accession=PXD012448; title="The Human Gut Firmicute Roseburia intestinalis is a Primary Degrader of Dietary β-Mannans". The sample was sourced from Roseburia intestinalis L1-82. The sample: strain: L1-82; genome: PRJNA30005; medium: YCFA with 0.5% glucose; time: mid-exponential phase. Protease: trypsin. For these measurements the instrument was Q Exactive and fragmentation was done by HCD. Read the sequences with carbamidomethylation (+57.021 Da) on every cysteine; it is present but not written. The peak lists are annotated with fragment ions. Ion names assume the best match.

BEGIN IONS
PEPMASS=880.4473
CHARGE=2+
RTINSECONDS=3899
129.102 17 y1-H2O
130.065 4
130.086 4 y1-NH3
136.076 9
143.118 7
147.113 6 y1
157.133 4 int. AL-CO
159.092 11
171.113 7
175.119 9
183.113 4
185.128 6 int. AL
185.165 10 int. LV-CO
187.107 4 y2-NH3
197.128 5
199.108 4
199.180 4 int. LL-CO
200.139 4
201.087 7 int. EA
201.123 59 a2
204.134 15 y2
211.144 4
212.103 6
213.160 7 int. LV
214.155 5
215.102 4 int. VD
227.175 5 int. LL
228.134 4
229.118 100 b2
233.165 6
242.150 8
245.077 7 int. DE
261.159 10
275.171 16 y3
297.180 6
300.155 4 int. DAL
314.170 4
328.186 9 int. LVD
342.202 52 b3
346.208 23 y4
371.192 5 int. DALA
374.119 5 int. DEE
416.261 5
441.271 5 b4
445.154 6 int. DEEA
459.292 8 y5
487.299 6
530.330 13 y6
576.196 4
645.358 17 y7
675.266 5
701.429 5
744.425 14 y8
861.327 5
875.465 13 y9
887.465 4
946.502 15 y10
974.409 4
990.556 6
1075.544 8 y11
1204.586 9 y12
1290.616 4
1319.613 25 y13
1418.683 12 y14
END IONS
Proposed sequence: DLLVDEEAMVDALAAGK, probability 99%
Molecular formula: C75H126N18O28S | Cleavages seen: 15 of 16 | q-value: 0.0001 | Organism: Roseburia intestinalis | Neutral mass: 1758.880 Da | Residues whose order the peaks leave open: D1-L2